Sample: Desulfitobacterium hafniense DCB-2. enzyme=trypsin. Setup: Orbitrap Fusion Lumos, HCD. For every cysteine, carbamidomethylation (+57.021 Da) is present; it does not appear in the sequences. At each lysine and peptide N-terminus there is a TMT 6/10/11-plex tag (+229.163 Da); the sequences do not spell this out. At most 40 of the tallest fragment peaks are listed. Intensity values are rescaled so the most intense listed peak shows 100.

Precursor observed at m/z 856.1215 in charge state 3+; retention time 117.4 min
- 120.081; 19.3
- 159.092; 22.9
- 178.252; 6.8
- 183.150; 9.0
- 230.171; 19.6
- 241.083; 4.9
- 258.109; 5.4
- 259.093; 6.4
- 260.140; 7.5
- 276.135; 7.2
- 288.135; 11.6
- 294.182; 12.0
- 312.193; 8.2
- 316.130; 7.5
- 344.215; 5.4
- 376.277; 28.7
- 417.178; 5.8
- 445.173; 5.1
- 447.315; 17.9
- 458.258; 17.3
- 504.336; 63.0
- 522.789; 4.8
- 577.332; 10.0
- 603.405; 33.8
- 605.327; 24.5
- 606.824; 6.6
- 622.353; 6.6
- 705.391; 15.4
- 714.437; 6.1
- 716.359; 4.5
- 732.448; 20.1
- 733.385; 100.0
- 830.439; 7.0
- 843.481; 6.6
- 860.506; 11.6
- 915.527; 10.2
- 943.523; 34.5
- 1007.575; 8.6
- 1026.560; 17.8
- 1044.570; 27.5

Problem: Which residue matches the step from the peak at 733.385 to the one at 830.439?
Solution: The observed gap, 97.054, agrees with the residue mass of proline (P), 97.053.

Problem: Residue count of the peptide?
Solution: It contains 18 residues.

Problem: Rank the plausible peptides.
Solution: NNFQPITWEEAFQEVGAK
Posterior probability: 99%

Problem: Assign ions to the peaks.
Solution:
733.385 b4
504.336 y3
943.523 b6
603.405 y4
376.277 y1
1044.570 b7
605.327 b3
159.092 imm. W
732.448 y5
230.171 intact tag
120.081 imm. F
447.315 y2
1026.560 b7-H2O
458.258 b2
705.391 a4
294.182 int(PIT-H2O)
288.135 int(TW)
860.506 y6
915.527 a6
577.332 a3
1007.575 y7
312.193 int(PIT)
316.130 int(WE)
260.140 int(TW-CO)
276.135 int(FQ)
830.439 b5
843.481 y6-NH3
259.093 int(EE)
714.437 y5-H2O
417.178 int(TWE)
258.109 int(QE)
344.215 b1
445.173 int(WEE)
241.083 int(EE-H2O)
716.359 b4-NH3

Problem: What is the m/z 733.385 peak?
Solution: That peak, m/z 733.385, is b4: the first 4 residues (NNFQ), charge 1+.

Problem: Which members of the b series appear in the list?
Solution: b1, b2, b3, b4, b5, b6 and b7.

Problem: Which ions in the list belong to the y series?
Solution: y1, y2, y3, y4, y5, y6 and y7.

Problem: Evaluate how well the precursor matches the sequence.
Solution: Error +6.1 ppm vs. calculated m/z 856.1163.